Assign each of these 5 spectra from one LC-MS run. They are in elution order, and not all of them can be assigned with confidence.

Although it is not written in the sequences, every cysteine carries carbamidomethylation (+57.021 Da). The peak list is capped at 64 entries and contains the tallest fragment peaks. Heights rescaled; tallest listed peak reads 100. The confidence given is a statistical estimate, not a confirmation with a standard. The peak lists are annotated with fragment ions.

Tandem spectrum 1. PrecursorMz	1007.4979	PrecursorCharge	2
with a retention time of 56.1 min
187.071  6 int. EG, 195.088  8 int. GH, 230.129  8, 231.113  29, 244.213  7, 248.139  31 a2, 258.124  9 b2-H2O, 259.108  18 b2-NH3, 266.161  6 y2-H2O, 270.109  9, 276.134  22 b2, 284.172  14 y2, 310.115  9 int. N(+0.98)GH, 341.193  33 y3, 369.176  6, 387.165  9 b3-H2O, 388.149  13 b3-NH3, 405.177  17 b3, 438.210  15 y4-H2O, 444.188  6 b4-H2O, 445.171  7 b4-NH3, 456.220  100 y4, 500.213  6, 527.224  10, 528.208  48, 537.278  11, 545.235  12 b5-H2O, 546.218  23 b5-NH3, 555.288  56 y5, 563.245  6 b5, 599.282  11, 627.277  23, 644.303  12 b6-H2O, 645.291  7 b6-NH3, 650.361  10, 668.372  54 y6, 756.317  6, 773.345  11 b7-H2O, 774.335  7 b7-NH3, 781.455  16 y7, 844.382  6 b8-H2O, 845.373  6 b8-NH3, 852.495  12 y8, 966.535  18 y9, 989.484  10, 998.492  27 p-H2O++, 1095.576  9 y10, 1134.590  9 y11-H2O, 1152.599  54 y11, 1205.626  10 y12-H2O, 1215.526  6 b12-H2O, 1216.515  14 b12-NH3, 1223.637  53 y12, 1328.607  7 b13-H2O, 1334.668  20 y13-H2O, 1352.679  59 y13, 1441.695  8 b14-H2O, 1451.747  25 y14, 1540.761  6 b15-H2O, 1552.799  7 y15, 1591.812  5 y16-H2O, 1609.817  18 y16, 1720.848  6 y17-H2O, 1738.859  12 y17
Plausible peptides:
1. QFEGTVEAGENAIIVN(+0.98)GHK - very strong, 99%
Protein: Glyceraldehyde-3-phosphate dehydrogenase (EHI_008200, C4LVR9)
Taxon: Entamoeba histolytica
Measured neutral mass: 2012.981 Da

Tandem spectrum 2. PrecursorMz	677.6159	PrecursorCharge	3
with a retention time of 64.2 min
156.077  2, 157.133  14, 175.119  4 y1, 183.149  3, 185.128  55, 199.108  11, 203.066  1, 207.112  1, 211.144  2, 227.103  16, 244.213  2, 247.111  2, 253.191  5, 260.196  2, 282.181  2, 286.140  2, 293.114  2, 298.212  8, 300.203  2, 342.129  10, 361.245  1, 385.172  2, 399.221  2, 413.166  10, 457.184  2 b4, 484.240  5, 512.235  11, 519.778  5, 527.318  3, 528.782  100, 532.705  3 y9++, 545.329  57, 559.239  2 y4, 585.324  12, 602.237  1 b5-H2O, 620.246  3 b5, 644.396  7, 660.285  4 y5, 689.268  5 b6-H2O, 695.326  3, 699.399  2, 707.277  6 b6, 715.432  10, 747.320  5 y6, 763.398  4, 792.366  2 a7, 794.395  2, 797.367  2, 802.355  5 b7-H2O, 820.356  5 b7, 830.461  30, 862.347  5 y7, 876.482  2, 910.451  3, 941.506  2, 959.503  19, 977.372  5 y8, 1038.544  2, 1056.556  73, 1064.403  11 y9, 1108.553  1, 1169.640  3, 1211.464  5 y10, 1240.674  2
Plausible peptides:
1. HN(+0.98)GFYSLFSDDSTCSHR - strong, 85%
Protein: Uncharacterized protein (EHI_067090, C4MA45)
Taxon: Entamoeba histolytica
Measured neutral mass: 2029.826 Da

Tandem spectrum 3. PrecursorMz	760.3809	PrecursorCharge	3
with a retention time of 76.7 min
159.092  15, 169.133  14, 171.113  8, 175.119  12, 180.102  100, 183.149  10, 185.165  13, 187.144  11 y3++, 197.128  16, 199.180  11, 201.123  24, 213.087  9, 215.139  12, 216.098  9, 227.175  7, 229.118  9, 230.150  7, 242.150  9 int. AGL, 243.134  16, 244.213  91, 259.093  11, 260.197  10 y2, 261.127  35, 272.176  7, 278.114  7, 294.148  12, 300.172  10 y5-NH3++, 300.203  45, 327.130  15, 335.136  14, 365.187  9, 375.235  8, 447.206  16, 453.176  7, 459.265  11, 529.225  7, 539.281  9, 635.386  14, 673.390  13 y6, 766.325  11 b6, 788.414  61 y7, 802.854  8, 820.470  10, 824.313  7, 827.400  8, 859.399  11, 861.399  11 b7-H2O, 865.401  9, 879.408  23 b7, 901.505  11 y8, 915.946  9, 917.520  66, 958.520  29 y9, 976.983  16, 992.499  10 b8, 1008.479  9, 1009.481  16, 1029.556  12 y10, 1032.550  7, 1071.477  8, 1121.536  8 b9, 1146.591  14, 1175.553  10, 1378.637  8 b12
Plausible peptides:
1. DKEYETILEEAGLN(+0.98)GENIIK - very strong, 98%
Protein: Uncharacterized protein (EHI_155250, C4LW78)
Taxon: Entamoeba histolytica
Measured neutral mass: 2278.121 Da

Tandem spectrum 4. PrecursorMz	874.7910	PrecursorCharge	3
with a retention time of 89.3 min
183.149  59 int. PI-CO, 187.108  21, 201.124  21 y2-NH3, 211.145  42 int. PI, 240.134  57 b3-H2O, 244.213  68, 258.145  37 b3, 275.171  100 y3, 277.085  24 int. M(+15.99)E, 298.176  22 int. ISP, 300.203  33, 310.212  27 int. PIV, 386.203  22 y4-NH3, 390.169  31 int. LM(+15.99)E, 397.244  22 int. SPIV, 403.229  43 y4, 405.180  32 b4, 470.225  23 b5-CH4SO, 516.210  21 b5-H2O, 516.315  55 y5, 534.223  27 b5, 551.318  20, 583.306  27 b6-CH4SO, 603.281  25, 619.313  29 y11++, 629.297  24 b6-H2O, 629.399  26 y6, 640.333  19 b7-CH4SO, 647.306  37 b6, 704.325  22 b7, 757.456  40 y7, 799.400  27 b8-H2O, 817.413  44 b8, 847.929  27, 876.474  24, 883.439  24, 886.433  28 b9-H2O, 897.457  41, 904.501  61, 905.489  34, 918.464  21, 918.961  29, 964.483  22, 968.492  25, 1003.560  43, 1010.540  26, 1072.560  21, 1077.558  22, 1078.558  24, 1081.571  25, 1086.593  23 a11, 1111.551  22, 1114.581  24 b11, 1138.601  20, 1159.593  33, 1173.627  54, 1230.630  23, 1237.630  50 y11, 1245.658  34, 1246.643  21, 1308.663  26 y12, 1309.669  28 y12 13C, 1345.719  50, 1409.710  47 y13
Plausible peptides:
1. GSLM(+15.99)ELGISPIVTASM(+31.99)VMQLLQGAK - weak, 50%
2. GSLM(+15.99)ELGISPIVTASMVM(+31.99)QLLQGAK - very weak, 35%
Protein: Sec61 alpha subunit, putative (EHI_164500, C4M1T1)
Taxon: Entamoeba histolytica
Measured neutral mass: 2621.351 Da

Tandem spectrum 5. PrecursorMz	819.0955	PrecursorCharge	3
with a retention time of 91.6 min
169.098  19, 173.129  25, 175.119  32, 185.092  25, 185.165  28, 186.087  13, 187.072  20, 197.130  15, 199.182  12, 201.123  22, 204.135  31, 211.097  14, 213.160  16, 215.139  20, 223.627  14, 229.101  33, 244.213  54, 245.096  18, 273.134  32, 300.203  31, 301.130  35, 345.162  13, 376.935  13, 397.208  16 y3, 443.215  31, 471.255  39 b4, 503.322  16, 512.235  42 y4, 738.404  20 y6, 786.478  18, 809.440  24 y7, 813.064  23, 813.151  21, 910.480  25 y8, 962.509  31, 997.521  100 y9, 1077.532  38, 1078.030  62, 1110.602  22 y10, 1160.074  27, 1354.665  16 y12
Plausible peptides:
1. NN(+0.98)KIPVVTYADEISTAILDSYK - weak, 60%
2. N(+0.98)NKIPVVTYADEISTAILDSYK - very weak, 30%
Protein: 2-(3-amino-3-carboxypropyl)histidine synthase subunit 1 (EHI_199050, C4LWV1)
Taxon: Entamoeba histolytica
Measured neutral mass: 2454.265 Da

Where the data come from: Source organism: Entamoeba histolytica HM-1:IMSS. Recorded for this sample: strain: HM-1:IMSS; material: trophozoites; genotype: empty vector (pEhEx-HA mock); treatment: DSP crosslinking; medium: BIS medium; extract: anti-HA co-immunoprecipitation eluate. Cleavage enzyme: trypsin. For these measurements the instrument was Orbitrap Fusion Lumos.